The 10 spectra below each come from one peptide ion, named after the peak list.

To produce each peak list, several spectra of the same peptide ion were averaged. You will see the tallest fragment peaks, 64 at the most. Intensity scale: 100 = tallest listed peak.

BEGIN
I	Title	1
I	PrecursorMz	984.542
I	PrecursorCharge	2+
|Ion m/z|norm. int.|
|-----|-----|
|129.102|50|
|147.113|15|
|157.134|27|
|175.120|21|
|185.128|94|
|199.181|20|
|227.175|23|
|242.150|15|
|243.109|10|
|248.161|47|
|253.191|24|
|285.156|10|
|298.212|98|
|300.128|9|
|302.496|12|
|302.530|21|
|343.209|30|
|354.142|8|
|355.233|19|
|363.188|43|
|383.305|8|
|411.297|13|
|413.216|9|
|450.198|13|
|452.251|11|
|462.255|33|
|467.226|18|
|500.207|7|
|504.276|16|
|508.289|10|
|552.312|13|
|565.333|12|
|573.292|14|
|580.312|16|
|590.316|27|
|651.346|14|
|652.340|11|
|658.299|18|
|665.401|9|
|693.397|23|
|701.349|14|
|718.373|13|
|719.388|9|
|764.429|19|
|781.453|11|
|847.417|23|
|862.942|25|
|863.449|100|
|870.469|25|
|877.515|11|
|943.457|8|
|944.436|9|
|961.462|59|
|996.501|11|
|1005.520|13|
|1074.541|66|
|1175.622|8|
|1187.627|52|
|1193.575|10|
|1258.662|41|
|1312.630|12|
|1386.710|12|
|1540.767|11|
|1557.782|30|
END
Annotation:
m/z 147.11: y1
m/z 248.16: y2
m/z 363.19: y3
m/z 462.26: y4
m/z 590.32: y5
m/z 718.37: y6
m/z 847.42: y7
m/z 961.46: y8
m/z 1074.54: y9
m/z 1187.63: y10
m/z 1258.66: y11
m/z 1386.71: y12
m/z 1557.78: y14
m/z 185.13: b2
m/z 298.21: b3
m/z 411.30: b4
m/z 781.45: b8
m/z 129.10: y1-H2O
m/z 573.29: y5-NH3
m/z 701.35: y6-NH3
m/z 943.46: y8-H2O
m/z 944.44: y8-NH3
m/z 1540.77: y14-NH3
m/z 565.33: b6-NH3
m/z 693.40: b7-NH3
m/z 764.43: b8-NH3
m/z 877.52: b9-NH3
m/z 157.13: a2
m/z 383.31: a4
m/z 199.18: int(LL-CO)
m/z 227.18: int(LL)
m/z 243.11: int(NQ)
m/z 285.16: int(LGN)
m/z 300.13: int(GNQ)
m/z 413.22: int(LGNQ)
m/z 500.21: int(NEQQ)
m/z 719.39: y6 M+1
Putative peptide: ALLLGNQALLNEQQVDTK
Confidence in the match: 99%
Mods: none; Theoretical neutral mass: 1967.0688 Da; Matched intensity: 66%

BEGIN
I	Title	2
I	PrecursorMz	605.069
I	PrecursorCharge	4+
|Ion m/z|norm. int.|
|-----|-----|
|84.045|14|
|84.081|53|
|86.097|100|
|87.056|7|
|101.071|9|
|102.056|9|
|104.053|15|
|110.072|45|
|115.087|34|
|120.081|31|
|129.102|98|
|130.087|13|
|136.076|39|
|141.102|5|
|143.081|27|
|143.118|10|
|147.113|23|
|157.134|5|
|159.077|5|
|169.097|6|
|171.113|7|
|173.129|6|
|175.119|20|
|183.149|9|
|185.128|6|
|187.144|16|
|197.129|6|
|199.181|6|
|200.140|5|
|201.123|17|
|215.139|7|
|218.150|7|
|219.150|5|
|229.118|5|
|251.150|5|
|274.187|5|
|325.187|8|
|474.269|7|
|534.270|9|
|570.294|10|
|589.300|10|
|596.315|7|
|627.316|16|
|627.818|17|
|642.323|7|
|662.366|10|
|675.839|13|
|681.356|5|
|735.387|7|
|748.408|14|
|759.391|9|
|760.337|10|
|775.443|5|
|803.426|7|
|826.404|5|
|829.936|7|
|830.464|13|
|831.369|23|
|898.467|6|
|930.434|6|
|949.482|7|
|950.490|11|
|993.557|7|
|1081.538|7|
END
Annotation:
m/z 147.11: y1
m/z 218.15: y2
m/z 534.27: y5
m/z 662.37: y6
m/z 775.44: y7
m/z 993.56: y9
m/z 748.41: y14++
m/z 829.94: y15++
m/z 898.47: y16++
m/z 735.39: y20+++
m/z 143.08: b2
m/z 759.39: b8
m/z 129.10: y1-H2O
m/z 130.09: y1-NH3
m/z 200.14: y2-H2O
m/z 201.12: y2-NH3
m/z 115.09: a2
m/z 157.13: int(LA-CO)
m/z 159.08: int(AS)
m/z 185.13: int(LA)
m/z 84.08: imm. K-NH3
m/z 86.10: imm. L/I
m/z 87.06: imm. N
m/z 104.05: imm. M
m/z 110.07: imm. H
m/z 120.08: imm. F
m/z 136.08: imm. Y
Putative peptide: AAASLAHHYPGGYKAFIKAMNAK
Confidence in the match: 99%
Mods: none; Theoretical neutral mass: 2416.2474 Da; Matched intensity: 64%; Source protein: D-alanyl-D-alanine endopeptidase (pbpG, P0AFI5); Position in protein: 128-150

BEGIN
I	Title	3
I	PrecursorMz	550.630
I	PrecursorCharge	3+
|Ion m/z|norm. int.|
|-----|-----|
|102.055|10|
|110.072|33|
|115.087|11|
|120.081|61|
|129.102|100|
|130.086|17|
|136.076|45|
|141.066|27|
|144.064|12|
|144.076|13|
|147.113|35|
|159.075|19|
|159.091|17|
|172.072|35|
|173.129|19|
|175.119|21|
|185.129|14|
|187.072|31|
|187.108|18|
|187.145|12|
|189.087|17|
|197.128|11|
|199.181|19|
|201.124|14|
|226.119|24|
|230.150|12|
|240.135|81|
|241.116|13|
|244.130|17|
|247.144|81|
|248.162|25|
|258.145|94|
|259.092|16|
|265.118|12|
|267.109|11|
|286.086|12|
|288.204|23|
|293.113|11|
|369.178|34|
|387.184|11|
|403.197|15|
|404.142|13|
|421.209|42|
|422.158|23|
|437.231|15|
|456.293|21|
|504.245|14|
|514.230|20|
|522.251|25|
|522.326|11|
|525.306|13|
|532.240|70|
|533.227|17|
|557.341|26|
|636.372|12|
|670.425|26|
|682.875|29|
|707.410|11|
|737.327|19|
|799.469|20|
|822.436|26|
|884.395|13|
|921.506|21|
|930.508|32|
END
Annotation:
m/z 147.11: y1
m/z 248.16: y2
m/z 636.37: y6
m/z 707.41: y7
m/z 822.44: y8
m/z 921.51: y9
m/z 525.31: y10++
m/z 682.88: y13++
m/z 187.07: b2
m/z 129.10: y1-H2O
m/z 130.09: y1-NH3
m/z 230.15: y2-H2O
m/z 159.08: a2
m/z 258.15: a3
m/z 120.08: imm. F
Putative peptide: ADVSLDKVDAGFAITK
Confidence in the match: 99%
Mods: none; Theoretical neutral mass: 1648.8672 Da; Matched intensity: 31%; Source protein: Peroxiredoxin OsmC (osmC, P0C0L2); Position in protein: 82-97

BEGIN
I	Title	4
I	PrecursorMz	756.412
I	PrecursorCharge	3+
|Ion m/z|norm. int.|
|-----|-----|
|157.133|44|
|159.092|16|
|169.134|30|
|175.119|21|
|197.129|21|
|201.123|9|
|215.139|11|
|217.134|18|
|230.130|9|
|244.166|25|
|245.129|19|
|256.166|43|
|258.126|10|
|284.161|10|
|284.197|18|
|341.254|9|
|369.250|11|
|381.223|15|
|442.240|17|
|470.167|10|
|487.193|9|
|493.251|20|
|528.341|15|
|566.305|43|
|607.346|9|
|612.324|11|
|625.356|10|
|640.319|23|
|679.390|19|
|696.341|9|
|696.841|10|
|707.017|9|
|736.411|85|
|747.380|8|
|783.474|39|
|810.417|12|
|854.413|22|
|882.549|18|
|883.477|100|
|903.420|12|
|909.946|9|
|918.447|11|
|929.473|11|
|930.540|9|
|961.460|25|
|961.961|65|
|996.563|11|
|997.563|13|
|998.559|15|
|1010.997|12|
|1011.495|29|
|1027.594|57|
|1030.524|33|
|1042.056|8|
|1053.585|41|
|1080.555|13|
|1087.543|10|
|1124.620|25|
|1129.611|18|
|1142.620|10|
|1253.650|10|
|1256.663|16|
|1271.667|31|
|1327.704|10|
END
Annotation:
m/z 244.17: y2
m/z 381.22: y3
m/z 566.31: y5
m/z 679.39: y6
m/z 736.41: y7
m/z 883.48: y8
m/z 442.24: y8++
m/z 996.56: y9
m/z 1053.59: y10
m/z 1124.62: y11
m/z 1042.06: y20++
m/z 256.17: b3
m/z 369.25: b4
m/z 929.47: b9
m/z 1030.52: b10
m/z 1271.67: b13
m/z 1253.65: b13-H2O
m/z 157.13: a2
m/z 341.25: a4
m/z 197.13: int(TL-H2O)
m/z 215.14: int(TL)
m/z 997.56: y9 M+1
m/z 998.56: y9 M+2
Putative peptide: ALAIADKMDTLAGIFGIGQHPK
Confidence in the match: 99%
Mods: none; Theoretical neutral mass: 2266.2144 Da; Matched intensity: 48%; Source protein: Glycine--tRNA ligase beta subunit (glyS, P00961); Position in protein: 451-472

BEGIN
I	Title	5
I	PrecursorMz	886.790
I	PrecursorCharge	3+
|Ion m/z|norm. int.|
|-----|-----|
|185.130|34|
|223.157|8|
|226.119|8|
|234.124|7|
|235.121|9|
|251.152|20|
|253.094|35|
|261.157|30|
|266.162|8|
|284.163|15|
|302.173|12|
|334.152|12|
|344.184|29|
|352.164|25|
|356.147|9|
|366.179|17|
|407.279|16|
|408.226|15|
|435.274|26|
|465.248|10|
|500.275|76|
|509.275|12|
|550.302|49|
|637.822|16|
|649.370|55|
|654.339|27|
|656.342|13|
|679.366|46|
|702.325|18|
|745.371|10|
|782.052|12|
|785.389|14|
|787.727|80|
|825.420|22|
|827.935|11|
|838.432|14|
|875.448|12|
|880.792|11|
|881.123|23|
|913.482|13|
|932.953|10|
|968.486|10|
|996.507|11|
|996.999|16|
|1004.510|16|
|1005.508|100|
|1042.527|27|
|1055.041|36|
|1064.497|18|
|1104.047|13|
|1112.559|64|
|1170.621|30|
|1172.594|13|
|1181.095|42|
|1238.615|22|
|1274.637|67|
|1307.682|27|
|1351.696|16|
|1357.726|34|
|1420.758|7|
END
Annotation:
m/z 261.16: y2
m/z 408.23: y3
m/z 509.28: y4
m/z 656.34: y5
m/z 785.39: y6
m/z 913.48: y7
m/z 1042.53: y8
m/z 1170.62: y9
m/z 1307.68: y10
m/z 654.34: y10++
m/z 1420.76: y11
m/z 827.94: y13++
m/z 1005.51: y16++
m/z 1055.04: y17++
m/z 1112.56: y18++
m/z 1181.10: y19++
m/z 787.73: y19+++
m/z 825.42: y20+++
m/z 185.13: b2
m/z 435.27: b4
m/z 550.30: b5
m/z 649.37: b6
m/z 1004.51: b9
m/z 1238.62: b11
m/z 1351.70: b12
m/z 996.51: y16-H2O++
m/z 997.00: y16-NH3++
m/z 1104.05: y18-NH3++
m/z 407.28: a4
m/z 880.79: precursor-H2O+++
m/z 881.12: precursor-NH3+++
m/z 223.16: int(IH-CO)
m/z 251.15: int(IH)
m/z 253.09: int(HD)
m/z 266.16: int(HK)
m/z 352.16: int(HDV)
m/z 356.15: int(PEE)
m/z 366.18: int(IHD)
m/z 465.25: int(IHDV)
Putative peptide: ALIHDVPEEYAIHKEKEFTFNK
Confidence in the match: 99%
Mods: none; Theoretical neutral mass: 2657.3490 Da; Matched intensity: 69%; Source protein: D-alanyl-D-alanine carboxypeptidase DacC (dacC, P08506); Position in protein: 193-214

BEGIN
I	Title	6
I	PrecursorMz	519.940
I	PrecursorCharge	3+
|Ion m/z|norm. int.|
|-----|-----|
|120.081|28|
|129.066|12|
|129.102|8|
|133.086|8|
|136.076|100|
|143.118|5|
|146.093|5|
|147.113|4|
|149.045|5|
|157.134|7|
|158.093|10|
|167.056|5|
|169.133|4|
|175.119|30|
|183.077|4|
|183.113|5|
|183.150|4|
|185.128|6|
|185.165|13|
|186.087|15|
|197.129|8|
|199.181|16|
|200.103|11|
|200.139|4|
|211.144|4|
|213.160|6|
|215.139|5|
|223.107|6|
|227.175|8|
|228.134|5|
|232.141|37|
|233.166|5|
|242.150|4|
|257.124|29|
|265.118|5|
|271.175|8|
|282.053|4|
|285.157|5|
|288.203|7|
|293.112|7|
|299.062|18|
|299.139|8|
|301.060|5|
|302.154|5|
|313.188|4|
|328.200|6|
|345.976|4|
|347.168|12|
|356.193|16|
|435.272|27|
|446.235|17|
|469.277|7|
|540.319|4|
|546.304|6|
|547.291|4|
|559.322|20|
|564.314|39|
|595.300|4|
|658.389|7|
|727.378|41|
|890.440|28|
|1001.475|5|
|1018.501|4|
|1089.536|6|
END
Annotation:
m/z 175.12: y1
m/z 288.20: y2
m/z 435.27: y3
m/z 564.31: y4
m/z 727.38: y5
m/z 890.44: y6
m/z 1018.50: y7
m/z 1089.54: y8
m/z 129.07: b2
m/z 257.12: b3
m/z 356.19: b4
m/z 469.28: b5
m/z 540.32: b6
m/z 158.09: y1-NH3
m/z 271.18: y2-NH3
m/z 546.30: y4-H2O
m/z 547.29: y4-NH3
m/z 1001.48: y7-NH3
m/z 328.20: a4
m/z 157.13: int(IA-CO)
m/z 185.13: int(IA)
m/z 185.17: int(VI-CO)
m/z 186.09: int(GQ)
m/z 200.10: int(AQ)
m/z 200.14: int(QV-CO)
m/z 213.16: int(VI)
m/z 228.13: int(QV)
m/z 265.12: int(YE-CO)
m/z 285.16: int(GQV)
m/z 293.11: int(YE)
m/z 313.19: int(IAQ)
m/z 120.08: imm. F
m/z 136.08: imm. Y
Putative peptide: AGQVIAQYYEFLR
Confidence in the match: 99%
Mods: none; Theoretical neutral mass: 1556.7987 Da; Matched intensity: 66%

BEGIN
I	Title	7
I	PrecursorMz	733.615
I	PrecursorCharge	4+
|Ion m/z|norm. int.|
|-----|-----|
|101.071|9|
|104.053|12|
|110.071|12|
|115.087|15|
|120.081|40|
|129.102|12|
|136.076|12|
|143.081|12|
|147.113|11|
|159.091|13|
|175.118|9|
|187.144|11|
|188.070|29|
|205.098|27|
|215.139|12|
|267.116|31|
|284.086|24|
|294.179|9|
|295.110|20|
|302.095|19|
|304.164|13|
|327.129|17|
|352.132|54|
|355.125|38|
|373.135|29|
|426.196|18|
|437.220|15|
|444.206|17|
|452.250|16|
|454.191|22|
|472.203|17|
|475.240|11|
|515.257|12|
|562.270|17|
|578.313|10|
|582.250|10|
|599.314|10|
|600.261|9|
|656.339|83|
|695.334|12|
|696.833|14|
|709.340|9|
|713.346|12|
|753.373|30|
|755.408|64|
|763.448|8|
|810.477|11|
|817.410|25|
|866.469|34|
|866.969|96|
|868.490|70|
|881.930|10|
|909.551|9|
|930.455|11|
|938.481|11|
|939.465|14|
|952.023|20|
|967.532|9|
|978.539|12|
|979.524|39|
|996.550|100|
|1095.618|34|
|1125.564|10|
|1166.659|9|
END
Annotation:
m/z 175.12: y1
m/z 475.24: y4
m/z 562.27: y5
m/z 709.34: y6
m/z 696.83: y12++
m/z 753.37: y13++
m/z 817.41: y14++
m/z 881.93: y15++
m/z 930.46: y25+++
m/z 143.08: b2
m/z 763.45: b8
m/z 967.53: b10
m/z 115.09: a2
m/z 101.07: imm. Q
m/z 110.07: imm. H
m/z 120.08: imm. F
m/z 159.09: imm. W
Putative peptide: AASLLHGLGFSN(deam)EQLERPVSDFSGGWR
Confidence in the match: 90%
Mods: deamidation on N12; Theoretical neutral mass: 2930.4311 Da; Matched intensity: 18%; Source protein: Probable ATP-binding protein YheS (yheS, P63389); Position in protein: 129-155

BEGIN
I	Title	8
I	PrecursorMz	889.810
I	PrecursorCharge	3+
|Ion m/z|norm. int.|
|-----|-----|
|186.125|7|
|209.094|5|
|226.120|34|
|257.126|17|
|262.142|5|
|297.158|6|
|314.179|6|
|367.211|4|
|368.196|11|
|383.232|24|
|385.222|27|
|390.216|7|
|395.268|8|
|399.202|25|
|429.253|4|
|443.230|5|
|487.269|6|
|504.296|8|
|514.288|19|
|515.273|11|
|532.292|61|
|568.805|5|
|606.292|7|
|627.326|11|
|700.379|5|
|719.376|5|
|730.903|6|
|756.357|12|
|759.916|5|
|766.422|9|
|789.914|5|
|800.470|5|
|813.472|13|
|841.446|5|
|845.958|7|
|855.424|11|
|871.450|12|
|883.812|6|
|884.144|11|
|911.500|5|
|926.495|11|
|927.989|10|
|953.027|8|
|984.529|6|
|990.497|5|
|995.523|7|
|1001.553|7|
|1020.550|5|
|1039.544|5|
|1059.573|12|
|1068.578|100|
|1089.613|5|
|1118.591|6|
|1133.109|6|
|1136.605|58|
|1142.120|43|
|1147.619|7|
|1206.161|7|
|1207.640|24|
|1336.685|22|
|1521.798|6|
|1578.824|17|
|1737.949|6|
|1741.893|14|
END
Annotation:
m/z 262.14: y2
m/z 399.20: y3
m/z 756.36: y6
m/z 855.42: y7
m/z 1039.54: y9
m/z 1136.61: y10
m/z 568.81: y10++
m/z 1207.64: y11
m/z 1336.69: y12
m/z 1521.80: y14
m/z 1578.82: y15
m/z 789.91: y15++
m/z 1741.89: y16
m/z 871.45: y16++
m/z 927.99: y17++
m/z 984.53: y18++
m/z 1068.58: y20++
m/z 1142.12: y21++
m/z 1206.16: y22++
m/z 257.13: b3
m/z 385.22: b4
m/z 532.29: b5
m/z 700.38: b7
m/z 813.47: b8
m/z 1089.61: b10
m/z 730.90: b14++
m/z 766.42: b15++
m/z 1118.59: y10-H2O
m/z 1059.57: y20-H2O++
m/z 1133.11: y21-H2O++
m/z 367.21: b4-H2O
m/z 368.20: b4-NH3
m/z 504.30: a5
m/z 883.81: precursor-H2O+++
m/z 884.14: precursor-NH3+++
m/z 186.13: int(GK)
m/z 314.18: int(ANK)
m/z 390.22: int(NKF)
m/z 395.27: int(PAII)
m/z 429.25: int(FPAI)
m/z 487.27: int(NKFP)
Putative peptide: AANKFPAIIYGGKEAPLAVELDHDK
Confidence in the match: 99%
Mods: none; Theoretical neutral mass: 2666.4068 Da; Matched intensity: 75%

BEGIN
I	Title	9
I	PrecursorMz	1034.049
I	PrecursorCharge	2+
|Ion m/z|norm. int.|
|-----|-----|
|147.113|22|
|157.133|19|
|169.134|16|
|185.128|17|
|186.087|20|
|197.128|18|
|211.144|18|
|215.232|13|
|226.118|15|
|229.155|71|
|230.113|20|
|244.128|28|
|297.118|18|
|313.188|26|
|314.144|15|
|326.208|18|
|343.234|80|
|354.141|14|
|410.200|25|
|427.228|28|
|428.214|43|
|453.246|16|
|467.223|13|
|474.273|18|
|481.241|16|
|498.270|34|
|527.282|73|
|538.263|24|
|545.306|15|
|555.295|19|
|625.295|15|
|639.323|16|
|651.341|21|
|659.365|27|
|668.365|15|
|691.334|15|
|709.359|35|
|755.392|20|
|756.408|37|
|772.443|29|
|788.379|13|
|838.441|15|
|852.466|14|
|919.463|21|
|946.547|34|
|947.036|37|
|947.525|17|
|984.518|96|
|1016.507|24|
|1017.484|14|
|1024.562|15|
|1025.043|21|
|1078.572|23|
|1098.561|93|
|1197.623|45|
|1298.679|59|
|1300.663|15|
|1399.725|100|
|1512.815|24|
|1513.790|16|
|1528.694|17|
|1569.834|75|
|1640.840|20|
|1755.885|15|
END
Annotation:
m/z 147.11: y1
m/z 343.23: y3
m/z 474.27: y4
m/z 545.31: y5
m/z 659.37: y6
m/z 772.44: y7
m/z 984.52: y9
m/z 1098.56: y10
m/z 1197.62: y11
m/z 1298.68: y12
m/z 1399.73: y13
m/z 1512.82: y14
m/z 1569.83: y15
m/z 1640.84: y16
m/z 185.13: b2
m/z 313.19: b3
m/z 427.23: b4
m/z 498.27: b5
m/z 555.30: b6
m/z 668.37: b7
m/z 229.16: y2-NH3
m/z 326.21: y3-NH3
m/z 410.20: b4-NH3
m/z 481.24: b5-NH3
m/z 538.26: b6-NH3
m/z 651.34: b7-NH3
m/z 852.47: b9-H2O
m/z 157.13: a2
m/z 1025.04: precursor-H2O++
m/z 169.13: int(PV-CO)
m/z 186.09: int(NA)
m/z 197.13: int(PV)
m/z 314.14: int(QNA)
Putative peptide: ALQNAGLTTVNPDLNAMPVK
Confidence in the match: 99%
Mods: none; Theoretical neutral mass: 2066.0830 Da; Matched intensity: 62%

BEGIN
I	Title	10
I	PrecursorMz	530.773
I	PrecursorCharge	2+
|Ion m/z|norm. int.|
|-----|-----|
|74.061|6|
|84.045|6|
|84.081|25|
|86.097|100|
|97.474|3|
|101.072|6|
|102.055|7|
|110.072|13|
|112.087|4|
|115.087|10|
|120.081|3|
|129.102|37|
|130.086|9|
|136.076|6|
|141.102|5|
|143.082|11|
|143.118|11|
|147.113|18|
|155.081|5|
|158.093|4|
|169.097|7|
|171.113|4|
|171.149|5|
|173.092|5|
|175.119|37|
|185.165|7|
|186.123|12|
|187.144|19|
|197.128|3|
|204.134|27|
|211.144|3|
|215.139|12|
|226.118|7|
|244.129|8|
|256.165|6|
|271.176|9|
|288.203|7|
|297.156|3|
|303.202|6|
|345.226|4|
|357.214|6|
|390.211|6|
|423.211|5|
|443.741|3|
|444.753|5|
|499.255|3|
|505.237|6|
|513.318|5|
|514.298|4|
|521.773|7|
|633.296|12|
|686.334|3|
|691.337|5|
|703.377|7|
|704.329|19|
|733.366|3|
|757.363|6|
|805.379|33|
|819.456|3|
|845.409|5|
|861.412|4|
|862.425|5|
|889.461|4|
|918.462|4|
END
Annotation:
m/z 175.12: y1
m/z 390.21: y3
m/z 505.24: y4
m/z 633.30: y5
m/z 704.33: y6
m/z 805.38: y7
m/z 918.46: y8
m/z 143.08: b2
m/z 256.17: b3
m/z 357.21: b4
m/z 158.09: y1-NH3
m/z 115.09: a2
m/z 155.08: int(TA-H2O)
m/z 173.09: int(TA)
m/z 187.14: int(IT-CO)
m/z 197.13: int(IT-H2O)
m/z 215.14: int(IT)
m/z 74.06: imm. T
m/z 84.05: imm. Q-NH3
m/z 86.10: imm. L/I
m/z 101.07: imm. Q
m/z 112.09: imm. R-NH3
Putative peptide: AAITAQDSQR
Confidence in the match: 99%
Mods: none; Theoretical neutral mass: 1059.5309 Da; Matched intensity: 49%; Source protein: 5-methyltetrahydropteroyltriglutamate--homocysteine methyltransferase (metE, P25665); Position in protein: 397-406

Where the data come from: The specimen is from Escherichia coli. Fragmentation used: HCD.